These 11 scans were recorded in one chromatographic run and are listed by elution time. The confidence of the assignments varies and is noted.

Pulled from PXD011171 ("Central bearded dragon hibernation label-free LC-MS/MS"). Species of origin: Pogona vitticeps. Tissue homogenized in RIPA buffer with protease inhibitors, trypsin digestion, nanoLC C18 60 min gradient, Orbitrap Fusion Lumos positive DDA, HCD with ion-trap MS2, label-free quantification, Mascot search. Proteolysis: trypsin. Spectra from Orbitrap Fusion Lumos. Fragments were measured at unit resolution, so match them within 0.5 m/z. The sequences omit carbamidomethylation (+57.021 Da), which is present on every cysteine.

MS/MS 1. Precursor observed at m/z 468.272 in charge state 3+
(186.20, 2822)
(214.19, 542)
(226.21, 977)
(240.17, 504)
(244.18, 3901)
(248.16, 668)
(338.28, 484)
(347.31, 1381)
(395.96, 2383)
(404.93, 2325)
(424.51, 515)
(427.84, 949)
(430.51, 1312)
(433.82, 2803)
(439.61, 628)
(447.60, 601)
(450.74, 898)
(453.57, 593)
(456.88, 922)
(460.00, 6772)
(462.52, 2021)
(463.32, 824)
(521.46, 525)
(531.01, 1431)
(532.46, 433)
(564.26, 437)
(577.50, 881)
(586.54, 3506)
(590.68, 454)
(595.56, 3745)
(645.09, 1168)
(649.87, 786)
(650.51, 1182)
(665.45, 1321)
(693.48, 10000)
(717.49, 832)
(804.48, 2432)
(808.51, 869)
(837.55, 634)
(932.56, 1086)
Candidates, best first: no reliable match
Precursor neutral mass: 1401.794 Da

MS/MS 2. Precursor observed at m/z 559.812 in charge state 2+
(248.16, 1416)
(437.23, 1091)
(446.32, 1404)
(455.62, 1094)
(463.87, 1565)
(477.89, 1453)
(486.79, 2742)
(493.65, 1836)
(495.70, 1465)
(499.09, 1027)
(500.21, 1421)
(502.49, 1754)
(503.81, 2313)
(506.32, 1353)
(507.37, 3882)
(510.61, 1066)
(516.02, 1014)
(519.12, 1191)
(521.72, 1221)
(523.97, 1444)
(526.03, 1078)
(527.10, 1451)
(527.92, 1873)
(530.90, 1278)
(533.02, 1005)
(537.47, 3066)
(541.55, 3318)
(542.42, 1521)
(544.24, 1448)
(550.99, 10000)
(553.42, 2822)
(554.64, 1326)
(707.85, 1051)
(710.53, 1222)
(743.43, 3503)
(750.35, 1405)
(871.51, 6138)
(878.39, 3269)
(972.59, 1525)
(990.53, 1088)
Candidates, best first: not identified
Precursor neutral mass: 1117.609 Da

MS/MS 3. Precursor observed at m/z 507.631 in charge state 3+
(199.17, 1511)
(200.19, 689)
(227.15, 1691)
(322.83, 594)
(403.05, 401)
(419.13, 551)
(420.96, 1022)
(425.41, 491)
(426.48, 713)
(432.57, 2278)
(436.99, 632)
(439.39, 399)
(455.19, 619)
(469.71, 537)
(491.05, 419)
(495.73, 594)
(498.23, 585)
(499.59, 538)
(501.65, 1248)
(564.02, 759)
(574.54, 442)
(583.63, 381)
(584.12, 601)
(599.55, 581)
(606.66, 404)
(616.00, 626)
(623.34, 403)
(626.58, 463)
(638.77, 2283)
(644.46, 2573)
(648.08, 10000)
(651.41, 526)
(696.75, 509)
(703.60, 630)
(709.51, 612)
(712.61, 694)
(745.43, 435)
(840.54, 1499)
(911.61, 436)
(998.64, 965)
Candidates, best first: no reliable match
Precursor neutral mass: 1519.871 Da

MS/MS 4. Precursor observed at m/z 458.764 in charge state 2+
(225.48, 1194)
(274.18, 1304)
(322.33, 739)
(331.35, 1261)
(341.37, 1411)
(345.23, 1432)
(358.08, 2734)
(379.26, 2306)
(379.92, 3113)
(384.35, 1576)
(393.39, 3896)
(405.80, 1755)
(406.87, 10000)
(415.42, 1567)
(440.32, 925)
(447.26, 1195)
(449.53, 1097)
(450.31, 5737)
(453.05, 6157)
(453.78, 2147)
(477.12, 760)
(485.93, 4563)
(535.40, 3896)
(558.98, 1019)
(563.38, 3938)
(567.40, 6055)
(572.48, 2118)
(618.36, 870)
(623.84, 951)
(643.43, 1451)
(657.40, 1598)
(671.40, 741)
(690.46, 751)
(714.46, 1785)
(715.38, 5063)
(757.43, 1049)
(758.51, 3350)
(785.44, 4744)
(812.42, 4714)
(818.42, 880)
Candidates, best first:
  SADAIKGVR, 0.80
Precursor neutral mass: 915.513 Da
Assignments: 758.51 y7, 379.92 y7^2, 572.48 y5, 714.46 a8, 415.42 y8^2, 643.43 b7 or y6, 345.23 b4, 274.18 b3 or y2, 331.35 y3, 440.32 b5-H2O

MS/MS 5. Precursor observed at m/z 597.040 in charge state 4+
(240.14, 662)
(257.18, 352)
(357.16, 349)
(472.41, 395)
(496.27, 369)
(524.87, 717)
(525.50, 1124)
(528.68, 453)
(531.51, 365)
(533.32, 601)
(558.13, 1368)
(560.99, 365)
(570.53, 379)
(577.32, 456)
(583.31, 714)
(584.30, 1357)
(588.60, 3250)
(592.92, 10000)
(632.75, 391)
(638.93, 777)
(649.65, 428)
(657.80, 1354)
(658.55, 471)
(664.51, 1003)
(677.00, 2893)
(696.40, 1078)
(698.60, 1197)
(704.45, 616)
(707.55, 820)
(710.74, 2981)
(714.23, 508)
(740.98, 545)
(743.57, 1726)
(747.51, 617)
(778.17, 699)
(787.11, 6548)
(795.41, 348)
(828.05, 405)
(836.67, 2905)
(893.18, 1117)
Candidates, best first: unidentified
Precursor neutral mass: 2384.131 Da

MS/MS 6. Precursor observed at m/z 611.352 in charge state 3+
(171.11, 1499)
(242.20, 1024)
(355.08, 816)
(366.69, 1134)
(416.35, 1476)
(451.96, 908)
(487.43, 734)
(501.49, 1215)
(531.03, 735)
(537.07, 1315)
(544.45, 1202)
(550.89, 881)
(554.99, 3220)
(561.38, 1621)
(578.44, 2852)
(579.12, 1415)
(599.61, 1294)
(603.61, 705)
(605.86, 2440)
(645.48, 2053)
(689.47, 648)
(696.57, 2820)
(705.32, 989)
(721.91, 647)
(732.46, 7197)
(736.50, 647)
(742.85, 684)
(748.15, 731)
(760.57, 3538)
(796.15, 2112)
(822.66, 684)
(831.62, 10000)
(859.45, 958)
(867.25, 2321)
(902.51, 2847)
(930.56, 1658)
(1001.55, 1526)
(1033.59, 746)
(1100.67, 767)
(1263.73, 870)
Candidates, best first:
  LYPLISRSAADVRVSGK, 0.90
Elemental formula: C81H138N24O24 | Organism: Pogona vitticeps | Precursor neutral mass: 1831.034 Da | Residues whose order the peaks leave open: L1-L4, I5-S8, V12-R13, V14-K17
Assignments: 831.62 y8, 760.57 y7, 902.51 y9, 645.48 y6, 930.56 b8, 1001.55 b9, 416.35 y8^2, 537.07 b10^2, 501.49 b9^2, 451.96 y9^2, 487.43 b4, 721.91 b13^2

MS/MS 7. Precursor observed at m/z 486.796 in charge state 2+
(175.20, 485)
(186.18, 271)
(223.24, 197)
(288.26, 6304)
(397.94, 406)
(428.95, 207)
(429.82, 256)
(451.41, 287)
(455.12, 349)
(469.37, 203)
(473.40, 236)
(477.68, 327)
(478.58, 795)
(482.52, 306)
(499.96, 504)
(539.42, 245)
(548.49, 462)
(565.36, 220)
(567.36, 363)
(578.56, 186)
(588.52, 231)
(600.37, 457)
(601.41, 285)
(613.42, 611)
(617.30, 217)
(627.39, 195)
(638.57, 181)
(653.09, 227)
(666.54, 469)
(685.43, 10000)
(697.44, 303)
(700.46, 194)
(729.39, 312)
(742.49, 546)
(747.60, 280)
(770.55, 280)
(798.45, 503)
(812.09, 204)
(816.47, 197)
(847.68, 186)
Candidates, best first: no reliable match
Precursor neutral mass: 971.577 Da

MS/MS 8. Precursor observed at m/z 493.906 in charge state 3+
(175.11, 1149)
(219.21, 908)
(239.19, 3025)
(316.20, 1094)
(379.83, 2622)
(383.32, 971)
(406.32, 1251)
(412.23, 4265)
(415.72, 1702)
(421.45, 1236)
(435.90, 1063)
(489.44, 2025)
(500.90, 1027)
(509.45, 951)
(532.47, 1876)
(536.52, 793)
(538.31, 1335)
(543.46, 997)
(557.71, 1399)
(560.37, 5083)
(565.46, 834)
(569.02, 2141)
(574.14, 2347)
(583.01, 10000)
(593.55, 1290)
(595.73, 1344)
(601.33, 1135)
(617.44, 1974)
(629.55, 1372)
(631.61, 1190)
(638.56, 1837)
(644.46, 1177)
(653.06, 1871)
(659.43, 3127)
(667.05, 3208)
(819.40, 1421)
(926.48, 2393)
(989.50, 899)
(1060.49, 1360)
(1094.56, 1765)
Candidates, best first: no confident match
Precursor neutral mass: 1478.696 Da

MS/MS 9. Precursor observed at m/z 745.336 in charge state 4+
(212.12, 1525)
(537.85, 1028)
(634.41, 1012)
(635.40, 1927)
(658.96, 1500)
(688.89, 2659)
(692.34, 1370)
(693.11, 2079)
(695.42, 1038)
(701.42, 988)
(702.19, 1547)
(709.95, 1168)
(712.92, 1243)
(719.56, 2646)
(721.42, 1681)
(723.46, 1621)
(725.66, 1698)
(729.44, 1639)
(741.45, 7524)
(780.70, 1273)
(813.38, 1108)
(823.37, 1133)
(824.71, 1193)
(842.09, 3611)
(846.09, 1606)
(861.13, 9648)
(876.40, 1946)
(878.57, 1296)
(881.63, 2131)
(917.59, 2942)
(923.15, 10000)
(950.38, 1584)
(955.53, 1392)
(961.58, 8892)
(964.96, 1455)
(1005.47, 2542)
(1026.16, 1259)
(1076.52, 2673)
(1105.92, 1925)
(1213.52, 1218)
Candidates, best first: unidentified
Precursor neutral mass: 2977.315 Da

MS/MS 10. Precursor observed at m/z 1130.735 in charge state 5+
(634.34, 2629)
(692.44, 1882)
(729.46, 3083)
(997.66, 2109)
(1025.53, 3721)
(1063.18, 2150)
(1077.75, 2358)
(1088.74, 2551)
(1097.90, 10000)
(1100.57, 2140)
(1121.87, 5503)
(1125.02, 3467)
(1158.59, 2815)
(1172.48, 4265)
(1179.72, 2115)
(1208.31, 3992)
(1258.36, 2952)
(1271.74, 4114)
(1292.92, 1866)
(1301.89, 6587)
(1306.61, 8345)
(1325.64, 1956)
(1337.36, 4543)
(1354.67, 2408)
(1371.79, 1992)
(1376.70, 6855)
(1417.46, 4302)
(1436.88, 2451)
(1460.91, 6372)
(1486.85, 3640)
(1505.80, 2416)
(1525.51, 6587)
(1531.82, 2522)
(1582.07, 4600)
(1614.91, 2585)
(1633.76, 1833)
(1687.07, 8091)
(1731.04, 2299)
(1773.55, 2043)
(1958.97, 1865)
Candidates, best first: no confident match
Precursor neutral mass: 5648.639 Da

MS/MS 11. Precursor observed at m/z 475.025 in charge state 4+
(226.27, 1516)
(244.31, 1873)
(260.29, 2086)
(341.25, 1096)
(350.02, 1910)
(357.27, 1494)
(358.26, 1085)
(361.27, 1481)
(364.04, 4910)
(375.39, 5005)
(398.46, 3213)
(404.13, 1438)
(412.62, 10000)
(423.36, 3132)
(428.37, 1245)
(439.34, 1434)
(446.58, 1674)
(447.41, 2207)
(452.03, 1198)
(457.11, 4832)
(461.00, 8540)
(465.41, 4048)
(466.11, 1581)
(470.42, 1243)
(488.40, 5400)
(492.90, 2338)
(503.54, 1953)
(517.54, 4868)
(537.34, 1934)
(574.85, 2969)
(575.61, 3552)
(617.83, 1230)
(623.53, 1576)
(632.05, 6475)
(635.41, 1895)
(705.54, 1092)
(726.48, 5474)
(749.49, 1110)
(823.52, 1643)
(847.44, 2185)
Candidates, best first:
  QVFLFKNYLLVCKPK, 0.70
Precursor neutral mass: 1896.071 Da
Assignments: 632.05 y10^2, 726.48 y6-H2O, 488.40 b4, 375.39 b3, 635.41 b5, 244.31 y2, 226.27 y2-H2O, 357.27 b3-H2O, 439.34 b7^2, 470.42 b4-H2O, 341.25 y8^3, 705.54 y11^2